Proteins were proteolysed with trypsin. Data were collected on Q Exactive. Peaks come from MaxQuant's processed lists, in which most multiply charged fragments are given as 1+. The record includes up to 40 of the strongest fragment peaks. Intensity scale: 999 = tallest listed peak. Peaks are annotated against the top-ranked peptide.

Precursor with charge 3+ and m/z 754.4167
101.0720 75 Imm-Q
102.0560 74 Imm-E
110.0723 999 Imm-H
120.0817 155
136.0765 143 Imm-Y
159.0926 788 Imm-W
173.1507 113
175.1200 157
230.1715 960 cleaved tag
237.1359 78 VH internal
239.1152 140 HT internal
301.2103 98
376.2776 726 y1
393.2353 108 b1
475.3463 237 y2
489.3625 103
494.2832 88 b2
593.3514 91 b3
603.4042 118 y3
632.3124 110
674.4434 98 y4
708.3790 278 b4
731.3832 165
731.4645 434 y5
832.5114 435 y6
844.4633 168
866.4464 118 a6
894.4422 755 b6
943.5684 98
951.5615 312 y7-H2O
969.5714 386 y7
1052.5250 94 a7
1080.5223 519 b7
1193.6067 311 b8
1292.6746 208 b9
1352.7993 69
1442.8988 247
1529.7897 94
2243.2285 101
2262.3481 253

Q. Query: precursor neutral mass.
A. The neutral mass is 2260.228 Da, from (m/z − 1.00728) × 3.

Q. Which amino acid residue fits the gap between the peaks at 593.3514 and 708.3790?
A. The gap comes to 115.0276. The residue that fits is aspartate (D), residue mass 115.0269.

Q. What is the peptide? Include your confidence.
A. [+229.1629]-YTVDGEWLVHTGAQVK[+229.1629] (high)